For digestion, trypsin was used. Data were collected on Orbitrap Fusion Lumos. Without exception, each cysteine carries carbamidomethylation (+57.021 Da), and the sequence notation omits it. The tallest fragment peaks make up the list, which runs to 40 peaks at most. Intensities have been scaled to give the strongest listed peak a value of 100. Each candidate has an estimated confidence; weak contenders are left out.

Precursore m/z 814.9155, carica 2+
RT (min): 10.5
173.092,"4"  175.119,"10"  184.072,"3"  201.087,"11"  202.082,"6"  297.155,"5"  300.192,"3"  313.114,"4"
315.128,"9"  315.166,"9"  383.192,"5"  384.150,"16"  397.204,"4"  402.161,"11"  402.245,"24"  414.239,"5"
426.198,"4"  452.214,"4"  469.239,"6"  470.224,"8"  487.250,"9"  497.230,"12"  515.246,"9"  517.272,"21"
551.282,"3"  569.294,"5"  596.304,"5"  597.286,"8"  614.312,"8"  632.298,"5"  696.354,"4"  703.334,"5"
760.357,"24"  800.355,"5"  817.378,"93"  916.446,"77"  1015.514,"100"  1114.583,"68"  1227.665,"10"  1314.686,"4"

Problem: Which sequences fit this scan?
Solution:
1) AENSLVVVGGADDNLR (99%)

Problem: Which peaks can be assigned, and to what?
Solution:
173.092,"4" [a2+]  175.119,"10" [y1+]  184.072,"3" [int(NS-H2O)]  201.087,"11" [b2+]  202.082,"6" [int(NS)]  297.155,"5" [int(NSL-H2O)]  300.192,"3" [int(SLV)]  313.114,"4" [none]
315.128,"9" [b3+]  315.166,"9" [int(NSL)]  383.192,"5" [none]  384.150,"16" [b4-H2O+]  397.204,"4" [none]  402.161,"11" [b4+]  402.245,"24" [y3+]  414.239,"5" [none]
426.198,"4" [none]  452.214,"4" [none]  469.239,"6" [none]  470.224,"8" [none]  487.250,"9" [a5+]  497.230,"12" [b5-H2O+]  515.246,"9" [b5+]  517.272,"21" [y4+]
551.282,"3" [none]  569.294,"5" [none]  596.304,"5" [b6-H2O+]  597.286,"8" [b6-NH3+]  614.312,"8" [b6+]  632.298,"5" [y5+]  696.354,"4" [b7-NH3+]  703.334,"5" [y6+]
760.357,"24" [y7+]  800.355,"5" [y8-NH3+]  817.378,"93" [y8+]  916.446,"77" [y9+]  1015.514,"100" [y10+]  1114.583,"68" [y11+]  1227.665,"10" [y12+]  1314.686,"4" [none]

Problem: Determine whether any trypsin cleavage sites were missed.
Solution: No, none.